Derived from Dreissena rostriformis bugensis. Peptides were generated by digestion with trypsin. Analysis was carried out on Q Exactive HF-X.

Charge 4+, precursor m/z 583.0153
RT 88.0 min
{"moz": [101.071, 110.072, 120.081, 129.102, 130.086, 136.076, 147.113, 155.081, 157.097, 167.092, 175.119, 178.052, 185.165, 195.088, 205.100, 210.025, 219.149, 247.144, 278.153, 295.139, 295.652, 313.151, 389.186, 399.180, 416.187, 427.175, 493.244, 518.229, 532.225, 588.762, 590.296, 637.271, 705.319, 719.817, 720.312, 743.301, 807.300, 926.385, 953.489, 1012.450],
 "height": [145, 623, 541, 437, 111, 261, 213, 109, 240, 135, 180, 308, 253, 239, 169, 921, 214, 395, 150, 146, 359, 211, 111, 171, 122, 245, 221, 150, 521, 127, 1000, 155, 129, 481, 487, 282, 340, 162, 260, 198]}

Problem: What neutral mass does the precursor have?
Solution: That works out to 2328.032 Da: (m/z − 1.00728) × 4.

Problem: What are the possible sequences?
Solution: TMGHPC[Carbamidomethyl]EIHIFDVSDPSQMK (0.99)

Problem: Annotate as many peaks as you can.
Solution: 590.296 -> y5+ | 110.072 -> immonium H | 120.081 -> immonium F | 532.225 -> b9++ | 720.312 -> b12++ iso1 | 719.817 -> b12++ | 129.102 -> y1-H2O+ | 295.652 -> y5++ | 427.175 -> b4+ | 195.088 -> int(GH) | 493.244 -> y4+ | 147.113 -> y1+ | 313.151 -> int(PSQ) | 399.180 -> a4+ | 205.100 -> a2+ | 926.385 -> b8+ | 637.271 -> int(PC[Carbamidomethyl]EIH) | 278.153 -> y2+ | 295.139 -> int(PSQ-H2O) | 101.071 -> immonium Q | 167.092 -> int(GH-CO) | 705.319 -> y6+ | 588.762 -> b10++ | 130.086 -> y1-NH3+ | 389.186 -> y3-NH3+

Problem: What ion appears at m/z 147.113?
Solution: The peak at m/z 147.113 is assigned to y1+, which represents the last residue (K), charge 1+.

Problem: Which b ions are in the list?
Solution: b4, b8, b9, b10 and b12.

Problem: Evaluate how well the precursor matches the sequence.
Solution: Computed m/z 583.0157, giving -0.7 ppm error.

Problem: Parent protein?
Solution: Eukaryotic translation initiation factor 3 subunit I (DPMN_105001, A0A9D4HBJ0, Dreissena polymorpha), residues 115 to 134.